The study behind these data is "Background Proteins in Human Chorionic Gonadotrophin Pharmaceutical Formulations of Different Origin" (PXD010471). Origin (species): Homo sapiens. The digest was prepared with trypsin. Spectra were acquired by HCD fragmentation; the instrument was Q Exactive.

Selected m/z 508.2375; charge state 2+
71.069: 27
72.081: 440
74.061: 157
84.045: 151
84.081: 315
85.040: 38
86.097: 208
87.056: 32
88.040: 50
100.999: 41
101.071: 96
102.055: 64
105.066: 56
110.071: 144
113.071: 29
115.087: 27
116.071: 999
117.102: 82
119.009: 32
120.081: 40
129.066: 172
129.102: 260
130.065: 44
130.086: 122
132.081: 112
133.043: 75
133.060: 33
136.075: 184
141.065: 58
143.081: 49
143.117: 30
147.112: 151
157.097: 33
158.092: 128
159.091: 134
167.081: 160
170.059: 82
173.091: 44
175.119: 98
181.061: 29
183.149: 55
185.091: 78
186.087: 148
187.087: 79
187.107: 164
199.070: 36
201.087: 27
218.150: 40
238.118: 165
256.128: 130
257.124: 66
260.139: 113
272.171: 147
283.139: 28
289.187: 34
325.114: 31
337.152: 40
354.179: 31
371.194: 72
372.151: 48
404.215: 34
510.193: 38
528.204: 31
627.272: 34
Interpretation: NAADSSVPSAP - 99%
PTMs: none; Elemental formula: C41H66N12O18; Monoisotopic mass: 1014.4618 Da; Error: -1.3 ppm; Share of listed intensity explained: 35%; Backbone bonds with an ion: 6 of 10; Protein: Kunitz-type protease inhibitor 2 (SPINT2, O43291); Species: Homo sapiens; Precursor neutral mass: 1014.460 Da; Termini: one end was not made by the enzyme
Fragment annotation: 116.071 is y1, 187.107 is y2, 371.194 is y4, 186.087 is b2, 257.124 is b3, 372.151 is b4, 256.128 is y3-H2O, 528.204 is b6-H2O, 627.272 is b7-H2O, 87.056 is a1, 158.092 is a2, 72.081 is immonium V, 88.040 is immonium D